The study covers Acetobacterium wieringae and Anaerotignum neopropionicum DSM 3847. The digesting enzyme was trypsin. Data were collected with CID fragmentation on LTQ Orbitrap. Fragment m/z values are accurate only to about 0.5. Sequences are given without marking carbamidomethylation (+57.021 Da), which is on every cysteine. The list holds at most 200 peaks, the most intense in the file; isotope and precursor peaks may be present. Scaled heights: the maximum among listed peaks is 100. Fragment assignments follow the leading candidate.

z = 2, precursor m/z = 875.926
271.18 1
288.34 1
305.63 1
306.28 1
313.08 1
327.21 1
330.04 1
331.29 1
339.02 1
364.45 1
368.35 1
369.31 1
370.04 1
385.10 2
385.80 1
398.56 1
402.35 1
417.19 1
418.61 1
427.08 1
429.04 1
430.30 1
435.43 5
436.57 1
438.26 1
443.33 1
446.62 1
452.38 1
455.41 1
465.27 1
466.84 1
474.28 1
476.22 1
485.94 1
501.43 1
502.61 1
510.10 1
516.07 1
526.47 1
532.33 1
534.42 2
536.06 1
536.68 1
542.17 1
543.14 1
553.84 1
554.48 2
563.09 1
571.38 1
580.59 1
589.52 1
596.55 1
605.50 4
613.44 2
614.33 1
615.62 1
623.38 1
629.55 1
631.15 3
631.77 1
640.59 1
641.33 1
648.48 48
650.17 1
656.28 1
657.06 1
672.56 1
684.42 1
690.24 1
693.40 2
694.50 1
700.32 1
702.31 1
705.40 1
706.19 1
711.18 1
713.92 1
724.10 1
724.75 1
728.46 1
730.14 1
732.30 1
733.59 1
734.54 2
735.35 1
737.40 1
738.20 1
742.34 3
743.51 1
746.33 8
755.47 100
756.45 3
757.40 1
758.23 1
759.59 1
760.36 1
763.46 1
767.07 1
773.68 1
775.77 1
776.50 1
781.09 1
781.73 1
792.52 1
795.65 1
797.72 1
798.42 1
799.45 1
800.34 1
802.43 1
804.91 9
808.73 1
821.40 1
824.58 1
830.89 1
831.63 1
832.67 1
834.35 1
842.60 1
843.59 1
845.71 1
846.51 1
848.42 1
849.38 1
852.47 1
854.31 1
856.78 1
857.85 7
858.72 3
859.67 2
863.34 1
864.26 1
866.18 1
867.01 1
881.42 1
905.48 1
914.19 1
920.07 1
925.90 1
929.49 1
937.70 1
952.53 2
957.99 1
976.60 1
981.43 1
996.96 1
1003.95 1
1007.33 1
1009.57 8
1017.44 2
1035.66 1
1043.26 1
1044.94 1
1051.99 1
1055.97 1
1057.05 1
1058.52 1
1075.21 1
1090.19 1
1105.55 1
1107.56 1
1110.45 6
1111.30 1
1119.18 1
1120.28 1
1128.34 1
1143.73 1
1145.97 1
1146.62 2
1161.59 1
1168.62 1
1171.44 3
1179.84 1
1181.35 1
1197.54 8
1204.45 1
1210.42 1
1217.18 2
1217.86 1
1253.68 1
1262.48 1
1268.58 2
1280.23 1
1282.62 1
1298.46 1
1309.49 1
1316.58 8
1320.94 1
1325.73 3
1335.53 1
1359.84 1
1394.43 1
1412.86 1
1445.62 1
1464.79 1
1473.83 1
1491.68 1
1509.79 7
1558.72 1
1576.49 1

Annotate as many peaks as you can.
435.43 is y3, 436.57 is y3 M+1, 534.42 is y4, 554.48 is b7, 605.50 is y5, 742.34 is b9, 743.51 is b9 M+1, 746.33 is y15-H2O^2, 755.47 is y15^2, 804.91 is y16^2, 952.53 is y8, 1009.57 is y9, 1110.45 is y10, 1111.30 is y10 M+1, 1146.62 is b13, 1197.54 is y11, 1316.58 is b15, 1325.73 is y13, 1509.79 is y15

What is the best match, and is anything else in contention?
AAVPSGASTGAFEAVEMR
ID confidence: high, 99%

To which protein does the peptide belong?
Enolase (eno, A0A136WDC6, Anaerotignum neopropionicum), residues 38 to 55.

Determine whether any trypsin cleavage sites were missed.
It has none.